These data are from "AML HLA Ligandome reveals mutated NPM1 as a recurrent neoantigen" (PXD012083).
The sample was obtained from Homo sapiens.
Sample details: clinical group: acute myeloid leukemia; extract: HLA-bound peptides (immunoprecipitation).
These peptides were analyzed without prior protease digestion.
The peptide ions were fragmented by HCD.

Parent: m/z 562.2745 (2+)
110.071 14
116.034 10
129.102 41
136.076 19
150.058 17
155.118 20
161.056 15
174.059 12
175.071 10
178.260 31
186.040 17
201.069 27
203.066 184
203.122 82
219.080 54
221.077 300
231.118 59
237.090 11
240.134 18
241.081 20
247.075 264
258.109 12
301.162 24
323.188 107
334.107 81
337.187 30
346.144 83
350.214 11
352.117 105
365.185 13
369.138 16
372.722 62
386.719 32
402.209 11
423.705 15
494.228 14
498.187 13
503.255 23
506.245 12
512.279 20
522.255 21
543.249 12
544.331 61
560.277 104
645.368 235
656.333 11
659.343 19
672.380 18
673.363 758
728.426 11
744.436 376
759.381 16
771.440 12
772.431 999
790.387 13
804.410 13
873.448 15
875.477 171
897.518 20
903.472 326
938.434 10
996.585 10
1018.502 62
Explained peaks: 221.077 -> y2 +DS | 352.117 -> y3 +M | 301.162 -> b3 +SGR | 402.209 -> b4 +T | 503.255 -> b5 +T | 560.277 -> b6 +G | 673.363 -> b7 +I | 337.187 -> b7++ | 772.431 -> b8 +V | 386.719 -> b8++ | 903.472 -> b9 +M | 1018.502 -> b10 +D | 203.066 -> y2-H2O | 334.107 -> y3-H2O | 543.249 -> b6-NH3 | 656.333 -> b7-NH3 | 645.368 -> a7 | 744.436 -> a8 | 875.477 -> a9 | 203.122 -> internal VM-CO | 219.080 -> internal MD-CO | 231.118 -> internal VM | 247.075 -> internal MD | 346.144 -> internal VMD
Possible identities:
* SGRTTGIVMDS [99%]
Elemental formula: C44H78N14O18S | Calculated mass: 1122.5339 Da | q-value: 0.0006 | Measured neutral mass: 1122.534 Da